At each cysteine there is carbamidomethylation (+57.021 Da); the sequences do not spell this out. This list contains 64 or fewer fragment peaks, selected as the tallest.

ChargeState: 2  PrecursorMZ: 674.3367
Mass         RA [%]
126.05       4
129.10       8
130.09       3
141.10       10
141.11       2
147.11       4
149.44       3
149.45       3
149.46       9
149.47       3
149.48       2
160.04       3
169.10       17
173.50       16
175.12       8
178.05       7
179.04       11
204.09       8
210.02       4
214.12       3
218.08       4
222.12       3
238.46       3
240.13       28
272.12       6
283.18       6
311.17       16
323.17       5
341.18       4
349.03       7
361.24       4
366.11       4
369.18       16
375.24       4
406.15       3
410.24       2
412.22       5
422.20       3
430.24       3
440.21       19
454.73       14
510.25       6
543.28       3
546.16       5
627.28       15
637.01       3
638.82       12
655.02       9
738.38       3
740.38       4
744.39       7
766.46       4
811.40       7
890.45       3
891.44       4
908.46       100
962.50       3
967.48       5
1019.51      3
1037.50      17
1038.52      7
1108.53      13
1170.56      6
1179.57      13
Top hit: APAAEPAIGEHER (secure)
PTMs: none
Theoretical neutral mass: 1346.6579 Da
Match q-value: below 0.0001
Protein match: CCAAT/enhancer-binding protein beta (Cebpb, P28033)
Residues: 47-59
Species: Mus musculus
Order taken from the database: G9-E12
Peak assignments: 141.10 is a2, 169.10 is b2, 175.12 is y1, 222.12 is b3-H2O, 240.13 is b3, 272.12 is internal-AAE, 283.18 is a4, 311.17 is b4, 369.18 is internal-PAAE, 412.22 is a5, 422.20 is b5-H2O, 440.21 is b5, 454.73 is y8^2, 510.25 is y9-H2O^2, 627.28 is y5, 638.82 is y12^2, 740.38 is y6, 811.40 is y7, 890.45 is y8-H2O, 891.44 is y8-NH3, 908.46 is y8, 1037.50 is y9, 1108.53 is y10, 1179.57 is y11

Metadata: Origin (species): Mus musculus. Digestion protease: trypsin. Instrument used: Orbitrap Fusion Lumos. Fragmentation used: HCD.